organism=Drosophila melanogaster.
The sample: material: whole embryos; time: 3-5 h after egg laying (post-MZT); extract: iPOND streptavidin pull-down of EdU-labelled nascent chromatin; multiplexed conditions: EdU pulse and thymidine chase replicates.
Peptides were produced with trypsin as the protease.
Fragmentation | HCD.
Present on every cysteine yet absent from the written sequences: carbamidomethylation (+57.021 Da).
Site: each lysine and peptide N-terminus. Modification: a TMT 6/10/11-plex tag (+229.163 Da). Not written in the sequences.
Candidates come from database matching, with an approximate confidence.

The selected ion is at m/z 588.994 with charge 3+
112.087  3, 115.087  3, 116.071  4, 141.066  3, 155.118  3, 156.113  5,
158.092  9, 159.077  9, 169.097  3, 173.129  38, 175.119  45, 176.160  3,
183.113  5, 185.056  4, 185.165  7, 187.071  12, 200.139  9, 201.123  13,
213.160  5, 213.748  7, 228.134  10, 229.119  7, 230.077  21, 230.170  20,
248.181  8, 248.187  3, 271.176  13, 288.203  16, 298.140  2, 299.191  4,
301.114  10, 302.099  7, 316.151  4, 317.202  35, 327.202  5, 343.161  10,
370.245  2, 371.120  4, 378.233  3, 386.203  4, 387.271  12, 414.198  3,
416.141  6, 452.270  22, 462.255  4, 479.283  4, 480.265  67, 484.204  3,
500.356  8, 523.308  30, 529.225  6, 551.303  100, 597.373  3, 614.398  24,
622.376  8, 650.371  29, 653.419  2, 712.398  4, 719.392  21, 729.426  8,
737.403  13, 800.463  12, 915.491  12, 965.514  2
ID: SYAVSLDADNLVLR
Match confidence: firm
Runners-up: none
Modifications: only the fixed ones; Molecular formula: C75[13C]4H130N19[15N]O25; Calculated monoisotopic mass: 1763.9621 Da; Explained intensity: 91%; Bonds covered: 13 of 13; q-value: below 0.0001; Neutral mass: 1763.960 Da; Order not fixed by the main ion series: none
Peak annotations: R-NH3 immonium at 112.087 | y(1)-NH3 at 158.092 | internal-DA-CO at 159.077 | internal-SL-CO at 173.129 | y(1) at 175.119 | internal-SL-H2O at 183.113 | internal-LV-CO at 185.165 | internal-DA at 187.071 | internal-NL-CO at 200.139 | internal-SL at 201.123 | internal-LV at 213.160 | internal-NL at 228.134 | internal-LD at 229.119 | internal-DN at 230.077 | intact tag at 230.170 | y(2)-NH3 at 271.176 | y(2) at 288.203 | internal-SLD-H2O at 298.140 | y(5)-NH3++ at 299.191 | internal-ADN at 301.114 | internal-DAD at 302.099 | internal-SLD at 316.151 | b(1) at 317.202 | internal-NLV at 327.202 | internal-DNL at 343.161 | y(3)-NH3 at 370.245 | y(3) at 387.271 | internal-ADNL at 414.198 | internal-DADN at 416.141 | a(2) at 452.270 | b(2)-H2O at 462.255 | b(2) at 480.265 | y(4) at 500.356 | a(3) at 523.308 | b(3) at 551.303 | y(5)-NH3 at 597.373 | y(5) at 614.398 | a(4) at 622.376 | b(4) at 650.371 | y(6)-NH3 at 712.398 | b(5)-H2O at 719.392 | y(6) at 729.426 | b(5) at 737.403 | y(7) at 800.463 | y(8) at 915.491 | b(7) at 965.514